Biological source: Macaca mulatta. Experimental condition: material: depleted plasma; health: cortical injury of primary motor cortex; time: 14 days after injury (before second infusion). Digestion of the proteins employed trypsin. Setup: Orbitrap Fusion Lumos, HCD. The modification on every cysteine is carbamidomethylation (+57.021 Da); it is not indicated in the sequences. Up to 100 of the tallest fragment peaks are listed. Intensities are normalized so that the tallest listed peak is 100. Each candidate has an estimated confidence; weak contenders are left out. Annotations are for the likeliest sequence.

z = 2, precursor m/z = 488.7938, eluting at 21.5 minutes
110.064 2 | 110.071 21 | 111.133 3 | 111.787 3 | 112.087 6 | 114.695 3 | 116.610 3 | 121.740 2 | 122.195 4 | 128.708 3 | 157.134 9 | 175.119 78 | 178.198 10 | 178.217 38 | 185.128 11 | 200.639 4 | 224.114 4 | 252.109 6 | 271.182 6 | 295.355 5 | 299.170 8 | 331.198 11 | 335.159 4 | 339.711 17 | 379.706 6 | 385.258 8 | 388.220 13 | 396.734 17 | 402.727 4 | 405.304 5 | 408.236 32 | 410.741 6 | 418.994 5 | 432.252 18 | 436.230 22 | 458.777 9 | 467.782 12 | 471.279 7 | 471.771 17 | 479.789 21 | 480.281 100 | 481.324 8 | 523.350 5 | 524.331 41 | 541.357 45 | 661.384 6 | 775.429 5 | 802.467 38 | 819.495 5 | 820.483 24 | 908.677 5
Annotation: 175.119 y1, 541.357 y4, 271.182 y4++, 339.711 y5++, 396.734 y6++, 432.252 y7++, 185.128 b2, 299.170 b3, 436.230 b4, 802.467 b7, 524.331 y4-NH3, 661.384 y5-NH3, 331.198 y5-NH3++, 775.429 y6-NH3, 388.220 y6-NH3++, 157.134 a2, 408.236 a4, 479.789 prec-H2O++, 480.281 prec-NH3++, 224.114 internal NH-CO, 252.109 internal NH, 110.071 immonium H, 112.087 immonium R-NH3
Leading candidate: LANHPIRR 98%
Molecular formula: C42H73N17O10
Mass error: +0.4 ppm
Bonds covered: 5 of 7
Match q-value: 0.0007
Source protein: complement subcomponent C1r (C1R, A0A1D5QCT0)
Position in protein: 577-584
Measured neutral mass: 975.573 Da